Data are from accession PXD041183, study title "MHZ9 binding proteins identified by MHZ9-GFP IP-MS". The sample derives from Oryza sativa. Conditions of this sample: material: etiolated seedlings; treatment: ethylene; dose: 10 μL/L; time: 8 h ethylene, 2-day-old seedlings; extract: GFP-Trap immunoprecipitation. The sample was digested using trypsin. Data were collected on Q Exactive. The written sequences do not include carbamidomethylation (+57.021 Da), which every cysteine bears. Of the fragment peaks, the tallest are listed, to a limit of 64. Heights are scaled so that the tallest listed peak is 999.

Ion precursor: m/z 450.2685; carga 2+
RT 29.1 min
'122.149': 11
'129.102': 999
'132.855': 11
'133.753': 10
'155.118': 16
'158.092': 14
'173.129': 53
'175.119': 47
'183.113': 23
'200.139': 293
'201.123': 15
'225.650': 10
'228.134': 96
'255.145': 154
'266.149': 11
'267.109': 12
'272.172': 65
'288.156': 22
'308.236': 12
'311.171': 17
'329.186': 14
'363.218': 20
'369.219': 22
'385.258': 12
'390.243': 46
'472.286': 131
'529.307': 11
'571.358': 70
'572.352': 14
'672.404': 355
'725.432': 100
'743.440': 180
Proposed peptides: {"KGIESLPR": "95%"}
Modifications: none
Observed mass: 898.522 Da
Residues the ladder does not order: K1-E4
Marked peaks:
* 158.09 = y1-NH3
* 175.12 = y1
* 228.13 = y4-NH3(2+)
* 255.15 = y2-NH3
* 272.17 = y2
* 363.22 = b7(2+)
* 385.26 = y3
* 472.29 = y4
* 725.43 = b7